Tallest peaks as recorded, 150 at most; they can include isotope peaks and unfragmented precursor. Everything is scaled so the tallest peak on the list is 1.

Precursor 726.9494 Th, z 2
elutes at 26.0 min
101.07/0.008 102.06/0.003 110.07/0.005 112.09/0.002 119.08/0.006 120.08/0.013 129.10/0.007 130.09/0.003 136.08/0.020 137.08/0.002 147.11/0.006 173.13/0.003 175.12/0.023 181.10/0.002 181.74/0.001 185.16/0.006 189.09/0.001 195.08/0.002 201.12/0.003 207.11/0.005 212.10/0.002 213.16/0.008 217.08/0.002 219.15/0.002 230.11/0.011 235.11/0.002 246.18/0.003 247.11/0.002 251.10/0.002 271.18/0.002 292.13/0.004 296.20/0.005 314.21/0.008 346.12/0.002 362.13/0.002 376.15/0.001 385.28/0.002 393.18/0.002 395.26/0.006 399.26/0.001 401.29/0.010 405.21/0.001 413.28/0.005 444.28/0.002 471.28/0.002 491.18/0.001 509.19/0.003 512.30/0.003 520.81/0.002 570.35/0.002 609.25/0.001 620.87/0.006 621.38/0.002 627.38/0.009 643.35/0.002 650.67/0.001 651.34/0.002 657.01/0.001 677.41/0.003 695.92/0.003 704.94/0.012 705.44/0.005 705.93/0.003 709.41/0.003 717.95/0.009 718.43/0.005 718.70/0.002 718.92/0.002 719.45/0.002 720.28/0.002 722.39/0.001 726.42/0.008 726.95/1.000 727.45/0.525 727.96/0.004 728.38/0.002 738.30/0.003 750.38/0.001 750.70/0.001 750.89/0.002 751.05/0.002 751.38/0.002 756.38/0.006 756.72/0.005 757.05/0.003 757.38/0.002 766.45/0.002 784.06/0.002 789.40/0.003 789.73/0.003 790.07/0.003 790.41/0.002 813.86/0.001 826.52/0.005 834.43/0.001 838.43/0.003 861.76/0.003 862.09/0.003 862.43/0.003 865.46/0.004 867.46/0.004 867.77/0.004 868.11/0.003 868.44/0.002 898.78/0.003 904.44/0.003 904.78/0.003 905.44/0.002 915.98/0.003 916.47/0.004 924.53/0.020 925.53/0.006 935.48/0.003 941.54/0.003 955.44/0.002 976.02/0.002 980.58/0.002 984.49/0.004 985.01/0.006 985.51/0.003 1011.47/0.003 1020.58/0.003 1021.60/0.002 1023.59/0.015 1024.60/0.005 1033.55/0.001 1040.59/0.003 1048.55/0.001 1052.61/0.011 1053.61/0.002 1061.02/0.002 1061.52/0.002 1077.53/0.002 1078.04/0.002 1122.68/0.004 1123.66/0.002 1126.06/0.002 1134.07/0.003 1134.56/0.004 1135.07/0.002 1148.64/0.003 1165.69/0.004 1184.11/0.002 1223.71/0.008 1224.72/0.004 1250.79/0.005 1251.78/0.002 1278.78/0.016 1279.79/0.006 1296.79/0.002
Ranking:
- VLTVVGTRPEIIR [99%]
PTMs: none; Molecular formula: C65H117N19O18; Calculated monoisotopic mass: 1451.8824 Da; Share of listed intensity explained: 84%; Species: Cellulophaga lytica; Neutral mass: 1451.884 Da; Residues the ladder does not order: G6-R8, P9-E10
Labelled peaks:
726.95  precursor++
727.45  precursor++ isotope
175.12  y1
924.53  y8-NH3
1278.78  b12
1023.59  y9-NH3
1052.61  b10
401.29  y3
717.95  precursor-H2O++
627.38  y5
314.21  b3
1223.71  y11-NH3
213.16  b2
925.53  y8-NH3 isotope
1279.79  b12 isotope
395.26  b4-H2O
185.16  a2
620.87  y11++
296.20  b3-H2O
1024.60  y9-NH3 isotope
718.43  precursor-NH3++
413.28  b4
1250.79  a12
826.52  b8
1224.72  y11-NH3 isotope
1165.69  b11
677.41  y12++
201.12  TV internal
173.13  TV-CO internal
102.06  immonium E
512.30  y9-NH3++
941.54  y8
1053.61  b10 isotope
1251.78  a12 isotope
471.28  y8++
271.18  y2-NH3
570.35  y10++
520.81  y9++
112.09  immonium R-NH3
766.45  y6-NH3
385.28  a4
621.38  y11++ isotope

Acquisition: Species in the dataset: Cellulophaga lytica and Pseudosulfitobacter pseudonitzschiae. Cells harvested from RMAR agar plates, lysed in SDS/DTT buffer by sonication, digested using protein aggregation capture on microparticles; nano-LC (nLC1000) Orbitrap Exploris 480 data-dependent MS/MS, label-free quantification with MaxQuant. Experimental condition: material: cells from agar colonies; medium: RMAR agar (1.2% agar). The proteins were cleaved with trypsin. Measured on Orbitrap Exploris 480 (HCD).